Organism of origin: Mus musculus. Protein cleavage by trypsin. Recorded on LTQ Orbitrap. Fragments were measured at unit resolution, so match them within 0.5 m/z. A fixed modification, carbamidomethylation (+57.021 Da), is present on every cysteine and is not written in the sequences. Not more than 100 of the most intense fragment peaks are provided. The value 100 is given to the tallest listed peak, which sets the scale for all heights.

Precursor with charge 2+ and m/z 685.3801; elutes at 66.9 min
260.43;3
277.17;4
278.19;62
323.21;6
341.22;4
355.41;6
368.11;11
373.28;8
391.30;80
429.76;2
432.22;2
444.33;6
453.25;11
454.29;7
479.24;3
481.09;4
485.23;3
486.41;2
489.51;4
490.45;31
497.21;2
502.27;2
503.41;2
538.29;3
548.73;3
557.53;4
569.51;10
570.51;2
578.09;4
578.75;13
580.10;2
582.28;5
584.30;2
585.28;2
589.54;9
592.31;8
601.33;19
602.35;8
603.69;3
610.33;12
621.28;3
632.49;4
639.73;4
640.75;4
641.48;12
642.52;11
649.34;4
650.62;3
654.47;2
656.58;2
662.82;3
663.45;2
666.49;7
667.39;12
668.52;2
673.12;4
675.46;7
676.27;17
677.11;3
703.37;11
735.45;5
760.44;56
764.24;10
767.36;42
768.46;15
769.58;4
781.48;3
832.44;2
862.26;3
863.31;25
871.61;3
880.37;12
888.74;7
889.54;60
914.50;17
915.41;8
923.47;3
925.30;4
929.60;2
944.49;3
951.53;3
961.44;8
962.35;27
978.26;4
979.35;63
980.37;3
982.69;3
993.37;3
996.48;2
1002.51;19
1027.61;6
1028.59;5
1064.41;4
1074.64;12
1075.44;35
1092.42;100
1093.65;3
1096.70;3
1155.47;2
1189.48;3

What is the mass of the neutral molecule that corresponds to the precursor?
1368.746 Da; that is (m/z − 1.00728) times 2.

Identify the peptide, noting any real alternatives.
YGFIEGNVVIPR(+6)
Reliability: 0.99
Runners-up: none close

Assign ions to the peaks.
278.19 → y2
368.11 → b3
373.28 → y3-H2O
391.30 → y3
453.25 → a4
481.09 → b4
490.45 → y4
582.28 → a5
589.54 → y5
592.31 → b5-H2O
610.33 → b5
649.34 → b6-H2O
667.39 → b6
668.52 → b6 isotope
676.27 → precursor-H2O^2
703.37 → y6
760.44 → y7
764.24 → b7-NH3
863.31 → b8-NH3
880.37 → b8
889.54 → y8
961.44 → b9-H2O
962.35 → b9-NH3
979.35 → b9
980.37 → b9 isotope
1002.51 → y9
1074.64 → b10-H2O
1075.44 → b10-NH3
1092.42 → b10

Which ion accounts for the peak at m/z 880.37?
The peak at m/z 880.37 comes from b8, that is, the first 8 residues (YGFIEGNV), charge 1+.

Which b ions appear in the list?
b3, b4, b5, b6, b8, b9 and b10.

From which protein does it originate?
CD44 antigen (Cd44, P15379), residues 81 to 92.